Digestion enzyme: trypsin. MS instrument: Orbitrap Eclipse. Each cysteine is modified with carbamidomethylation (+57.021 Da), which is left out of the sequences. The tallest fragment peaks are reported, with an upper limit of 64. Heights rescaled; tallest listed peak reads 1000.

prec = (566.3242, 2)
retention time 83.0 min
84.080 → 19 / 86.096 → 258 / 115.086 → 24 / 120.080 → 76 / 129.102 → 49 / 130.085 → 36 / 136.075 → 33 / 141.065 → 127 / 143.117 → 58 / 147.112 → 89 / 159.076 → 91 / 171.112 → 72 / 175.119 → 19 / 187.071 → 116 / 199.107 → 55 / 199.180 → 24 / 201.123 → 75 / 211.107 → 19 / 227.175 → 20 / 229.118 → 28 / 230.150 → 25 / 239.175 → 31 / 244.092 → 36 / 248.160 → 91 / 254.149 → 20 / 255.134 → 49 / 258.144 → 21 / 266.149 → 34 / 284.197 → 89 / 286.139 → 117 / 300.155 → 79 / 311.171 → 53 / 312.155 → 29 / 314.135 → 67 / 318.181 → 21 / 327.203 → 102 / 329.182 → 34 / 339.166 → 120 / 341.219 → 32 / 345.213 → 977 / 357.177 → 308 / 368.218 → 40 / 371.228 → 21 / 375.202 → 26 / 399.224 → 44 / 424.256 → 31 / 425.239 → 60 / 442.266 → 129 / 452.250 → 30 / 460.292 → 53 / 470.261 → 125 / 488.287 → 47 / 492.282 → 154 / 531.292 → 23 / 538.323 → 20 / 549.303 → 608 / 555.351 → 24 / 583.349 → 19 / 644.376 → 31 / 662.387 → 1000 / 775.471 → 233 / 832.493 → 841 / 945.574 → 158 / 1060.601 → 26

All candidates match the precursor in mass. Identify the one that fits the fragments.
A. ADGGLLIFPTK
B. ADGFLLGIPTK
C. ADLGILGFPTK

C: ADLGILGFPTK.

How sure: 99%
Peaks accounted for: 84.08 = imm K-NH3 | 86.10 = imm L/I | 120.08 = imm F | 129.10 = y1-H2O | 130.09 = y1-NH3 | 143.12 = int. LG-CO | 147.11 = y1 | 159.08 = a2 | 171.11 = int. LG | 187.07 = b2 | 199.11 = int. PT | 199.18 = int. IL-CO | 201.12 = int. DL-CO | 227.18 = int. IL | 229.12 = int. DL | 230.15 = y2-H2O | 248.16 = y2 | 266.15 = y5-H2O^2 | 284.20 = int. LGI | 286.14 = int. DLG | 300.16 = b3 | 318.18 = int. LGF | 327.20 = y3-H2O | 329.18 = a4 | 339.17 = b4-H2O | 341.22 = int. GILG | 345.21 = y3 | 357.18 = b4 | 399.22 = int. DLGI | 442.27 = a5 | 452.25 = b5-H2O | 470.26 = b5 | 492.28 = y4 | 531.29 = y5-H2O | 549.30 = y5 | 555.35 = a6 | 583.35 = b6 | 644.38 = y6-H2O | 662.39 = y6 | 775.47 = y7 | 832.49 = y8 | 945.57 = y9 | 1060.60 = y10